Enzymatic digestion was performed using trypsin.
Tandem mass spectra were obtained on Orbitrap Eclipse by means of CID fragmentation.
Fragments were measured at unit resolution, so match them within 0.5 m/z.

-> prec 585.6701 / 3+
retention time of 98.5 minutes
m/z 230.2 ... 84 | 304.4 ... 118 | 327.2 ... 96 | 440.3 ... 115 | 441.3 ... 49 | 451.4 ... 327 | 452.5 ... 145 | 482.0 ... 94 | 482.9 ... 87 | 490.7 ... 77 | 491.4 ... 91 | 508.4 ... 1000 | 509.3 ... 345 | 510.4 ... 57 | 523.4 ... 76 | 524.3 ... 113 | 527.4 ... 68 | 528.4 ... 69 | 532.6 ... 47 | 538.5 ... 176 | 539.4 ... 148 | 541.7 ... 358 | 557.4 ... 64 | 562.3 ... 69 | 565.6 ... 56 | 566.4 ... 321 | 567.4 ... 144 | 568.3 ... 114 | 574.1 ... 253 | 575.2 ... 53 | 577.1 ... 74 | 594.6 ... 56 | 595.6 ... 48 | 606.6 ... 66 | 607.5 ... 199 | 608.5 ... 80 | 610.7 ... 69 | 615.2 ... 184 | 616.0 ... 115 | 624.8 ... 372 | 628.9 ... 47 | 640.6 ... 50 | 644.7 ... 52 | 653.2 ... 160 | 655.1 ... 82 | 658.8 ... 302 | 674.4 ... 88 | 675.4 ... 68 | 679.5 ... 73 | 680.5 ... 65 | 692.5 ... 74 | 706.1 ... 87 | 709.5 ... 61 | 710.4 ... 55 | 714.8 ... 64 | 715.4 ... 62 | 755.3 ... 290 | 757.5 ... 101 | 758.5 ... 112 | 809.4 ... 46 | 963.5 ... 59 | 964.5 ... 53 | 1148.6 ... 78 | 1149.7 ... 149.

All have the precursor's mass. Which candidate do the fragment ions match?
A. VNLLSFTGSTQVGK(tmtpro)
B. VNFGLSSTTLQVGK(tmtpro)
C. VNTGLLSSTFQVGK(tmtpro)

The peptide is VNLLSFTGSTQVGK(tmtpro) (A). b and y ions matched: 14 for A, 5 for B and 7 for C.

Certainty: 99%
Peak identities:
304.4  y3++
327.2  b3
440.3  b4
451.4  y1
482.0  y7-H2O++
508.4  y2
509.3  y2 iso1
527.4  b5
541.7  y8++
607.5  y3
608.5  y3 iso1
615.2  y9++
624.8  b12++
653.2  b13++
658.8  y10++
674.4  b6
706.1  y11-H2O++
757.5  b7-H2O
758.5  b7-NH3
963.5  y7-NH3
1148.6  b11